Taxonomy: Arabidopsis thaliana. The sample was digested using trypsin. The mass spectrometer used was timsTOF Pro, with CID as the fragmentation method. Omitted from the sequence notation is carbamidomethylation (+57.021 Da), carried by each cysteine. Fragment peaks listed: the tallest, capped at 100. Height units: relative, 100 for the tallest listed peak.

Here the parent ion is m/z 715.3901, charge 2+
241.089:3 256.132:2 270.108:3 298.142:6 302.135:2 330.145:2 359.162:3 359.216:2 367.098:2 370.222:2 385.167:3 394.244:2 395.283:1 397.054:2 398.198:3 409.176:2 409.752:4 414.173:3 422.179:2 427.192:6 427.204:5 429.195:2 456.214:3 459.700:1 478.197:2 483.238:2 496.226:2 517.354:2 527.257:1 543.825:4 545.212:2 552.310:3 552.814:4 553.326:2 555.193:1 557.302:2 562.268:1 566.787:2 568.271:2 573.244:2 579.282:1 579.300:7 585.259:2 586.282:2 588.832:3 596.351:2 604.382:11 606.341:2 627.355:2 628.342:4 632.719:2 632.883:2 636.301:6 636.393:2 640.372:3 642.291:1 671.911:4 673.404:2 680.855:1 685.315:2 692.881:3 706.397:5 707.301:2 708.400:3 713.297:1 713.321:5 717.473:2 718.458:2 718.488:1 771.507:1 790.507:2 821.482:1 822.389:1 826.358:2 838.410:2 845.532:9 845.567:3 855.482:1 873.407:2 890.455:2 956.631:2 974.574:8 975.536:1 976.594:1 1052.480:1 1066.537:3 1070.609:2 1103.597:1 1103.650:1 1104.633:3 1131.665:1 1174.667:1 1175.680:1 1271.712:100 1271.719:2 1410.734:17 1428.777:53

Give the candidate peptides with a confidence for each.
SAPAEEGAISTLKR
Chance of being right: 0.99

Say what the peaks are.
b3 256.132; int PAE 298.142; b5 456.214; y4 517.354; y10++ 552.310; y10++ iso1 552.814; b6 585.259; y5 604.382; y12-H2O++ 627.355; b13++ 628.342; parent-H2O++ 706.397; b8 713.321; y6 717.473; y8 845.532; y9 974.574; y11 1174.667; y11 iso1 1175.680; y12 1271.712

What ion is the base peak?
At m/z 1271.712: y12, corresponding to the last 12 residues (PAEEGAISTLKR), charge 1+.

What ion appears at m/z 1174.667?
Peak m/z 1174.667 -> y11: the last 11 residues (AEEGAISTLKR), charge 1+.